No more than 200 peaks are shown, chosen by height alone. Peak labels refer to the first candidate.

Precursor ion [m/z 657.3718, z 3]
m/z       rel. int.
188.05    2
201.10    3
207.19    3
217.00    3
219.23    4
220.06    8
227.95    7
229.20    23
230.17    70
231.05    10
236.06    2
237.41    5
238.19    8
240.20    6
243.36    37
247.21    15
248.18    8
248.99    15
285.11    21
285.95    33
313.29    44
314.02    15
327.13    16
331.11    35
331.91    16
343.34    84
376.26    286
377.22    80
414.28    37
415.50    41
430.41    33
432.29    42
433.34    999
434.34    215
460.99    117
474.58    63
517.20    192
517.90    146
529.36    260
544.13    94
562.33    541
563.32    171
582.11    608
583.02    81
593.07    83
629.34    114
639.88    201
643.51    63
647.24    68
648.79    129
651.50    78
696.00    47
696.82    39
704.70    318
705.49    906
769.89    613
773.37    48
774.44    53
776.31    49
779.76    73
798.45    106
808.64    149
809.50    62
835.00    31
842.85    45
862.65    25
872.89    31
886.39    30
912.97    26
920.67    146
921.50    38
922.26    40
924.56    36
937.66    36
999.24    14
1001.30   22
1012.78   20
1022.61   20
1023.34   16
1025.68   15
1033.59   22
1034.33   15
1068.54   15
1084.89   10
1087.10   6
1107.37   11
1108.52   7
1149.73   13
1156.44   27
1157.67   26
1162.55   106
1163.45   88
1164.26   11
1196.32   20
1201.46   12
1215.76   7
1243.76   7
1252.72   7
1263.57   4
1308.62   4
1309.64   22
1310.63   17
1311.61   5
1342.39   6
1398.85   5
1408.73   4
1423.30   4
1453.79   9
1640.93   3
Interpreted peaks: [(376.26, "y1 +K[+229.1629]"), (433.34, "y2 +G"), (562.33, "y3 +E"), (808.64, "y5 +FV"), (937.66, "y6 +E"), (343.34, "b1 +[+229.1629]-I"), (430.41, "b2 +S"), (773.37, "b7"), (920.67, "b8 +F"), (460.99, "b8^2"), (1033.59, "b9 +L"), (1162.55, "b10 +E"), (582.11, "b10^2"), (1309.64, "b11 +F"), (704.70, "b12^2 +V"), (769.89, "b13^2 +E"), (643.51, "y4-H2O"), (696.00, "b12-H2O^2"), (517.20, "b9^2 or y7-H2O^2"), (651.50, "precursor-H2O^3"), (377.22, "y1 M+1"), (434.34, "y2 M+1"), (563.32, "y3 M+1"), (809.50, "y5 M+1"), (921.50, "b8 M+1"), (1163.45, "b10 M+1"), (1310.63, "b11 M+1")]
Best candidate: [+229.1629]-ISTGGGAFLEFVEGK[+229.1629]
Confidence: almost certain
Precursor mass error: +0.5 ppm; Organism: Escherichia coli; Specificity: one end was not made by the enzyme; Residues the ladder does not order: T3-A7

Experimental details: The biological source of the sample is Escherichia coli. Sample conditions: strain: K-12 ΔrseA ΔrseP (KK377); material: cells; extract: membrane fraction; medium: L broth with 0.4% glucose, 1 mM IPTG, 1 mM cAMP; time: mid-log phase; method: TMT 6-plex, SPS-MS3, Orbitrap Fusion Lumos, CID ion trap MS2; tmt channels: RseP wild type and RseP(E23Q) mutant, 3 replicates each. Cleaved with trypsin. Fragment masses are of low resolution, good to about 0.5 m/z.